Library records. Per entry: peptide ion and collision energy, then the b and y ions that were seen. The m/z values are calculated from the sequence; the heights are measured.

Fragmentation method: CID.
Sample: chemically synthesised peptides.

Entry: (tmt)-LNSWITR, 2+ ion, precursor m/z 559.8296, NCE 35
175.119; I=2600 (y1) | 276.167; I=600 (y2) | 343.254; I=3000 (b1)
389.251; I=500 (y3) | 457.297; I=1801 (b2) | 544.329; I=3799 (b3)
575.330; I=900 (y4) | 662.362; I=1500 (y5) | 730.409; I=8901 (b4)
776.405; I=6001 (y6) | 843.493; I=10000 (b5) | 944.540; I=5801 (b6)

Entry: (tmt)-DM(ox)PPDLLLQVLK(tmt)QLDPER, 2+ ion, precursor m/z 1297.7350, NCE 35
401.214; I=6875 (y3) | 492.233; I=625 (b2) | 757.384; I=625 (y6)
801.365; I=3750 (b5) | 897.556; I=1250 (y13(2+)) | 1052.122; I=3125 (y16(2+))
1097.631; I=1875 (b15(2+)) | 1114.642; I=625 (y7) | 1125.640; I=10000 (y17(2+))
1210.679; I=1250 (b17(2+)) | 1227.726; I=625 (y8) | 1268.676; I=1250 (b9)
1326.794; I=625 (y9) | 1454.853; I=1250 (y10) | 1567.937; I=625 (y11)
1681.021; I=625 (y12) | 1794.105; I=8125 (y13)

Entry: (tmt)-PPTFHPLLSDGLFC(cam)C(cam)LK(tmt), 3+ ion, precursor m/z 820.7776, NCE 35
376.276; I=3735 (y1) | 405.214; I=2527 (y4(2+)) | 453.755; I=659 (b6(2+))
478.748; I=439 (y5(2+)) | 489.360; I=1978 (y2) | 510.297; I=4724 (b7(2+))
525.323; I=330 (b3) | 563.801; I=330 (y7(2+)) | 566.839; I=4724 (b8(2+))
610.355; I=1099 (b9(2+)) | 621.315; I=549 (y8(2+)) | 649.390; I=10000 (y3)
664.831; I=549 (y9(2+)) | 667.869; I=6592 (b10(2+)) | 672.392; I=2966 (b4)
696.380; I=6152 (b11(2+)) | 721.373; I=659 (y10(2+)) | 752.922; I=6152 (b12(2+))
777.915; I=989 (y11(2+)) | 809.451; I=9448 (b5) | 826.456; I=659 (b13(2+))
894.971; I=439 (y13(2+)) | 906.503; I=2527 (b6) | 956.490; I=8350 (y5)
968.505; I=1099 (y14(2+)) | 986.487; I=2307 (b15(2+)) | 1019.588; I=989 (b7)
1043.029; I=2856 (b16(2+)) | 1067.555; I=330 (y16(2+)) | 1069.574; I=989 (y6)
1126.595; I=3406 (y7) | 1132.672; I=659 (b8) | 1219.704; I=220 (b9)
1241.622; I=1208 (y8) | 1328.654; I=2197 (y9) | 1334.731; I=220 (b10)
1391.752; I=220 (b11) | 1441.738; I=769 (y10) | 1504.836; I=220 (b12)
1651.905; I=330 (b13)

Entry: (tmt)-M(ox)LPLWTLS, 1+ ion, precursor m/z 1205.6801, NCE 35
377.206; I=1300 (b1) | 490.290; I=3401 (b2) | 587.342; I=300 (b3)
700.427; I=3799 (b4) | 716.398; I=1700 (y6) | 829.482; I=1700 (y7)
886.506; I=7598 (b5) | 987.553; I=6499 (b6) | 1100.638; I=10000 (b7)

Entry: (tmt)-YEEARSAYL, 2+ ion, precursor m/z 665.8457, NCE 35
295.165; I=600 (y2) | 393.234; I=700 (b1) | 439.732; I=1700 (b5(2+))
453.234; I=200 (y4) | 469.733; I=200 (y8(2+)) | 483.248; I=800 (b6(2+))
518.767; I=1200 (b7(2+)) | 522.276; I=1899 (b2) | 600.298; I=4600 (b8(2+))
609.336; I=10000 (y5) | 651.319; I=5400 (b3) | 680.373; I=4700 (y6)
722.356; I=800 (b4) | 809.415; I=1300 (y7) | 878.457; I=100 (b5)
938.458; I=1100 (y8) | 1036.526; I=200 (b7)

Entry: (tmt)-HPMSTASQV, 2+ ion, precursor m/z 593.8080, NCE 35
246.145; I=500 (y2) | 333.177; I=700 (y3) | 367.229; I=2100 (b1)
392.205; I=600 (b5(2+)) | 404.214; I=300 (y4) | 427.723; I=2000 (b6(2+))
464.282; I=200 (b2) | 471.239; I=2000 (b7(2+)) | 505.262; I=1000 (y5)
535.269; I=10000 (b8(2+)) | 682.354; I=700 (b4) | 783.402; I=600 (b5)
820.387; I=1600 (y8) | 854.439; I=2400 (b6) | 941.471; I=1400 (b7)

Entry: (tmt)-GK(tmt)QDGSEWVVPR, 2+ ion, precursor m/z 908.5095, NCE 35
272.172; I=400 (y2) | 371.240; I=300 (y3) | 470.309; I=300 (y4)
580.819; I=500 (b7(2+)) | 644.450; I=500 (b2) | 656.388; I=3701 (y5)
673.859; I=1700 (b8(2+)) | 723.393; I=3101 (b9(2+)) | 765.417; I=400 (y11(2+))
772.508; I=3201 (b3) | 785.430; I=200 (y6) | 821.454; I=400 (b11(2+))
872.462; I=100 (y7) | 887.535; I=8901 (b4) | 929.484; I=10000 (y8)
944.557; I=100 (b5) | 1031.589; I=200 (b6) | 1044.511; I=500 (y9)
1160.631; I=2500 (b7) | 1172.569; I=400 (y10) | 1346.710; I=500 (b8)
1445.779; I=1300 (b9) | 1529.827; I=100 (y11) | 1544.847; I=2000 (b10)
1641.900; I=500 (b11)

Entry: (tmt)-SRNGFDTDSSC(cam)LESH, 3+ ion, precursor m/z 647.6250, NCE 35
243.109; I=800 (y2) | 372.151; I=200 (y3) | 396.222; I=100 (b5(2+))
453.735; I=3501 (b6(2+)) | 473.303; I=100 (b2) | 485.235; I=200 (y4)
504.259; I=100 (b7(2+)) | 561.773; I=4500 (b8(2+)) | 575.719; I=300 (y10(2+))
587.346; I=400 (b3) | 605.289; I=300 (b9(2+)) | 728.820; I=2400 (b11(2+))
732.298; I=200 (y6) | 785.362; I=2400 (b12(2+)) | 819.330; I=1100 (y7)
849.883; I=10000 (b13(2+)) | 893.399; I=7300 (b14(2+)) | 906.463; I=500 (b6)
1035.405; I=800 (y9) | 1122.538; I=200 (b8)

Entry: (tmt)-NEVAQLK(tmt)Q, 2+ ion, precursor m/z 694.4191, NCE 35
344.213; I=800 (b1) | 458.295; I=300 (y6(2+)) | 473.256; I=3201 (b2)
504.334; I=1600 (y2) | 522.816; I=200 (y7(2+)) | 572.324; I=3799 (b3)
617.418; I=2400 (y3) | 621.385; I=10000 (b7(2+)) | 643.361; I=1801 (b4)
745.477; I=1600 (y4) | 771.420; I=1600 (b5) | 816.514; I=2900 (y5)
884.504; I=1300 (b6) | 915.582; I=2200 (y6) | 1044.625; I=700 (y7)

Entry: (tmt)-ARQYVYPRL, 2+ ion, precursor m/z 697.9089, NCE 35
301.207; I=100 (b1) | 374.719; I=200 (b4(2+)) | 385.256; I=400 (y3)
424.253; I=400 (b5(2+)) | 457.308; I=500 (b2) | 505.785; I=1000 (b6(2+))
548.319; I=500 (y4) | 554.311; I=600 (b7(2+)) | 585.367; I=100 (b3)
632.362; I=10000 (b8(2+)) | 647.388; I=200 (y5) | 748.430; I=200 (b4)
810.451; I=400 (y6) | 847.499; I=800 (b5) | 938.509; I=900 (y7)
1010.562; I=2000 (b6) | 1107.615; I=300 (b7)

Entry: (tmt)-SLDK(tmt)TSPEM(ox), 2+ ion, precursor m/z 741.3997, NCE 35
317.202; I=400 (b1) | 392.149; I=1100 (y3) | 430.286; I=500 (b2)
451.789; I=300 (b4(2+)) | 479.181; I=500 (y4) | 502.313; I=1000 (b5(2+))
545.313; I=10000 (b3) | 580.228; I=100 (y5) | 594.355; I=400 (b7(2+))
658.877; I=8198 (b8(2+)) | 902.571; I=400 (b4) | 937.486; I=4199 (y6)
1003.619; I=700 (b5) | 1052.513; I=500 (y7) | 1090.651; I=1899 (b6)
1165.597; I=300 (y8)

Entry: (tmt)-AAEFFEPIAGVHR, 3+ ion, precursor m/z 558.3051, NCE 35
175.119; I=400 (y1) | 270.156; I=300 (y5(2+)) | 301.207; I=100 (b1)
312.178; I=500 (y2) | 326.698; I=100 (y6(2+)) | 372.244; I=100 (b2)
375.224; I=8198 (y7(2+)) | 411.246; I=600 (y3) | 439.746; I=400 (y8(2+))
468.268; I=4800 (y4) | 501.287; I=1500 (b3) | 513.280; I=500 (y9(2+))
539.305; I=6001 (y5) | 586.814; I=200 (y10(2+)) | 648.355; I=7100 (b4)
651.336; I=200 (y11(2+)) | 652.389; I=1300 (y6) | 686.854; I=700 (y12(2+))
749.442; I=10000 (y7) | 795.424; I=3799 (b5) | 878.484; I=700 (y8)
924.466; I=9102 (b6) | 1134.603; I=100 (b8)

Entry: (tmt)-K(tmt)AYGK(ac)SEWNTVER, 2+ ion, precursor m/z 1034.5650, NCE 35
304.162; I=200 (y2) | 403.230; I=400 (y3) | 504.278; I=700 (y4)
510.741; I=200 (y8(2+)) | 568.347; I=700 (b6(2+)) | 587.428; I=7598 (b1)
618.321; I=1899 (y5) | 624.304; I=300 (y10(2+)) | 632.869; I=1700 (b7(2+))
658.465; I=3301 (b2) | 705.836; I=100 (y11(2+)) | 725.908; I=1300 (b8(2+))
741.355; I=800 (y12(2+)) | 782.930; I=4600 (b9(2+)) | 804.400; I=9102 (y6)
821.529; I=4399 (b3) | 833.454; I=2500 (b10(2+)) | 878.550; I=2100 (b4)
882.988; I=1899 (b11(2+)) | 933.442; I=2100 (y7) | 947.509; I=6299 (b12(2+))
1020.474; I=2800 (y8) | 1048.656; I=3101 (b5) | 1135.688; I=2000 (b6)
1190.580; I=1700 (y9) | 1247.601; I=4700 (y10) | 1264.730; I=6899 (b7)
1410.665; I=6899 (y11) | 1450.809; I=1801 (b8) | 1481.702; I=10000 (y12)
1564.852; I=1100 (b9) | 1665.900; I=500 (b10) | 1764.969; I=300 (b11)
1894.011; I=5098 (b12)

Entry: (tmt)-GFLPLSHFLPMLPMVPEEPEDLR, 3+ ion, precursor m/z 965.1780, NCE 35
288.203; I=200 (y2) | 434.260; I=200 (b2) | 491.290; I=1700 (b7(2+))
492.735; I=200 (y8(2+)) | 542.269; I=200 (y9(2+)) | 547.344; I=500 (b3)
564.824; I=4800 (b8(2+)) | 607.790; I=300 (y10(2+)) | 621.366; I=7202 (b9(2+))
629.325; I=600 (y5) | 656.316; I=200 (y11(2+)) | 669.892; I=1100 (b10(2+))
712.858; I=600 (y12(2+)) | 735.412; I=3899 (b11(2+)) | 757.481; I=700 (b5)
758.368; I=700 (y6) | 778.378; I=2300 (y13(2+)) | 791.954; I=10000 (b12(2+))
826.905; I=900 (y14(2+)) | 844.513; I=1300 (b6) | 883.447; I=700 (y15(2+))
887.411; I=400 (y7) | 906.001; I=1100 (b14(2+)) | 955.535; I=1899 (b15(2+))
956.981; I=200 (y16(2+)) | 981.572; I=400 (b7) | 984.463; I=3799 (y8)
1004.062; I=200 (b16(2+)) | 1025.510; I=400 (y17(2+)) | 1069.026; I=200 (y18(2+))
1083.532; I=500 (y9) | 1125.568; I=100 (y19(2+)) | 1128.640; I=800 (b8)
1133.104; I=400 (b18(2+)) | 1174.095; I=300 (y20(2+)) | 1181.631; I=100 (b19(2+))
1214.572; I=300 (y10) | 1241.724; I=2300 (b9) | 1246.152; I=100 (b20(2+))
1303.665; I=1100 (b21(2+)) | 1311.625; I=8301 (y11) | 1424.709; I=500 (y12)
1555.750; I=300 (y13) | 1582.902; I=400 (b12) | 1652.802; I=3501 (y14)
1765.886; I=400 (y15) | 1912.955; I=100 (y16)